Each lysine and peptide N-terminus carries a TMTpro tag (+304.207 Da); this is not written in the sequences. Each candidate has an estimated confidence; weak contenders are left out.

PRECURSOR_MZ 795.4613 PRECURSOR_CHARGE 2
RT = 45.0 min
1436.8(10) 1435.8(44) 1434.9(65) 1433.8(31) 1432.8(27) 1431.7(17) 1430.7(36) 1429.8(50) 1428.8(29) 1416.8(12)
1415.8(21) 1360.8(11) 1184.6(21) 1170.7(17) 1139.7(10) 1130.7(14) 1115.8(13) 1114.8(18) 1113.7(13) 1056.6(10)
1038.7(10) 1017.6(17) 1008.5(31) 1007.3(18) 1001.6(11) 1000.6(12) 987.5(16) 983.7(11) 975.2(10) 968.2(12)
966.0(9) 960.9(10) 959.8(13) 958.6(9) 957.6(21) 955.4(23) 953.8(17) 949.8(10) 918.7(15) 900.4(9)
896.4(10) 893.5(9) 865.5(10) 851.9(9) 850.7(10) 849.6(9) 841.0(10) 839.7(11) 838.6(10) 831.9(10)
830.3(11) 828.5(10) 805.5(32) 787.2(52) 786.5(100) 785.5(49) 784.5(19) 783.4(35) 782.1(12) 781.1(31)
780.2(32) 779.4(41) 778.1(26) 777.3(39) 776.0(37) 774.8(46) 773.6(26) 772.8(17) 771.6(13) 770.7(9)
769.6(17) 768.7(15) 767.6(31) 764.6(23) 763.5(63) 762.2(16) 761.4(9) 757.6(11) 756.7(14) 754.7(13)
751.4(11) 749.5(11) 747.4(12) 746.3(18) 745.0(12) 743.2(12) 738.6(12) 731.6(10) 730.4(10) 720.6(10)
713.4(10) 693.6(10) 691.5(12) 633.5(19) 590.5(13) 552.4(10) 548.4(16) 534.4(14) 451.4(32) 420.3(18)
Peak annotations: 785.5 y7, 957.6 y9 +GD, 1056.6 y10 +V, 1184.6 y12 +GA, 534.4 b3 +TGA, 633.5 b4 +V, 805.5 b6 +GD, 918.7 b7 +L, 1017.6 b8 +V, 1130.7 b9 +I, 1415.8 b12 +IGD, 900.4 y8 or b7-H2O, 786.5 precursor-H2O^2, 958.6 y9 iso1, 1416.8 b12 iso1
Call: TGAVGDLVIIGDR (very high)
Modifications: only the fixed ones | Calculated mass: 1588.9109 Da | Matched intensity: 18% | Bonds covered: 8 of 12 | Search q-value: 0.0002 | Source protein: Alanine--tRNA ligase, mitochondrial (AARS2, Q5JTZ9) | Residues: 757-769 | Species: Homo sapiens | Order not fixed by the main ion series: G2-A3, G5-D6, I10-D12

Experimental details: The sample analysed here came from Homo sapiens. Sample conditions: strain: HEK293T; material: cultured cells; extract: AHA-labelled newly synthesized proteins, streptavidin enrichment. The enzyme used for digestion was trypsin. Instrument: Orbitrap Fusion Lumos, CID. Low-resolution MS/MS; allow 0.5 m/z on fragment masses.